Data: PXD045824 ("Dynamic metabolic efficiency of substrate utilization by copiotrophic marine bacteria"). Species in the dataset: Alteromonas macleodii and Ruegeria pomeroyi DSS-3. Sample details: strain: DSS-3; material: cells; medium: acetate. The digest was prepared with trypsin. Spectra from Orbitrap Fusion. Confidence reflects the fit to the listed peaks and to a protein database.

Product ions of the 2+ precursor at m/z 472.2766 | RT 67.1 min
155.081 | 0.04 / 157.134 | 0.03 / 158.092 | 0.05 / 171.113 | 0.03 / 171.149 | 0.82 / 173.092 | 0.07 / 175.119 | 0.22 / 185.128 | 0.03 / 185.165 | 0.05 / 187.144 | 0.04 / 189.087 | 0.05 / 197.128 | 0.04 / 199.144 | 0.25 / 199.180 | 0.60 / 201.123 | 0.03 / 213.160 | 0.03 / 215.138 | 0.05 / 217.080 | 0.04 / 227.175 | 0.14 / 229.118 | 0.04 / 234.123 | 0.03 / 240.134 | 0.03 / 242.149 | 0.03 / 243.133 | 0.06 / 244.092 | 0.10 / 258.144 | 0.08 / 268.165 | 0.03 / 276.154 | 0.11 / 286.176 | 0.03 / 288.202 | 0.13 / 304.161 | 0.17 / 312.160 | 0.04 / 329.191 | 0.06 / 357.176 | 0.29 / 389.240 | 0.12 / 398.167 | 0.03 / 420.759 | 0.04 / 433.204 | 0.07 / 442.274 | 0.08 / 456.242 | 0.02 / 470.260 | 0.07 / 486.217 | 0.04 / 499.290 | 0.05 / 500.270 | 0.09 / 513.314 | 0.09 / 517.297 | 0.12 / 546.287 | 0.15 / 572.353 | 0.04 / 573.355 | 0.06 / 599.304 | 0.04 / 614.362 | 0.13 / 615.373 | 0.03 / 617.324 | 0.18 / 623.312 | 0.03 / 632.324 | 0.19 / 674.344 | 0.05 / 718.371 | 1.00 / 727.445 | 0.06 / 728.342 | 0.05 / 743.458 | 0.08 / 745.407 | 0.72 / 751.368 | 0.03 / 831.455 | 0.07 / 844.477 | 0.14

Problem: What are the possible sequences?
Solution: VVLDQLEK (confident)

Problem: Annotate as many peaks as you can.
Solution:
mz,ion
171.149,a2
199.144,b2
258.144,y2-H2O
276.154,y2
357.176,LDQ internal
389.240,y3
456.242,VLDQ internal
470.260,LDQL internal
486.217,DQLE internal
499.290,y4-H2O
500.270,y4-NH3
517.297,y4
632.324,y5
745.407,y6
844.477,y7
Probably co-isolated: LITALEER [z=2] - y1 175.119, b2 227.175, y2 304.161, y3 433.204, y4 546.287, y5 617.324, y6 718.371, y7 831.455